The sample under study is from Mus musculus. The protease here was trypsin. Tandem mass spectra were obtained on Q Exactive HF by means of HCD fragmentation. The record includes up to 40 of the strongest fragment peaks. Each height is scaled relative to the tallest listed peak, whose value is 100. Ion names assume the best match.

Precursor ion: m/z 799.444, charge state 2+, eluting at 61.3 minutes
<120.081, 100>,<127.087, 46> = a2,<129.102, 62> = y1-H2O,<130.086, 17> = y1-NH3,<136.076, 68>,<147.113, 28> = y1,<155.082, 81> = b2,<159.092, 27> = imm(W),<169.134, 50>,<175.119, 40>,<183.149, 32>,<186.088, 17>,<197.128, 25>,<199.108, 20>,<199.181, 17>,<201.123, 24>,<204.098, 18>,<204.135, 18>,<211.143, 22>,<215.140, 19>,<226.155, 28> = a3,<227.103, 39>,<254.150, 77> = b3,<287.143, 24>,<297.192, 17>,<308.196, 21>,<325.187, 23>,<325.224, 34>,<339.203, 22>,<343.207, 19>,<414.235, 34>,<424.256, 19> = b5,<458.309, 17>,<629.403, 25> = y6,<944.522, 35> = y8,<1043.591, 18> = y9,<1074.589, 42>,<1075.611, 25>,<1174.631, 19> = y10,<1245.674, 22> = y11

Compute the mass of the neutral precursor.
Take the m/z, subtract 1.00728, multiply what remains by 2, and you get 1596.873 Da.

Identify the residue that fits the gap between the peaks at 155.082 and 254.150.
Peak-to-peak difference 99.068; matches valine (V), residue mass 99.068.

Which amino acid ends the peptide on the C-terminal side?
The residue is lysine (K).

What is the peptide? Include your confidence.
1. GPVVAMVWEGLNVVK, very strong

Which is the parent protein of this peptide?
Nucleoside diphosphate kinase A (Nme1, P15532), residues 71 to 85; the same sequence is also encoded elsewhere (other genes: 3).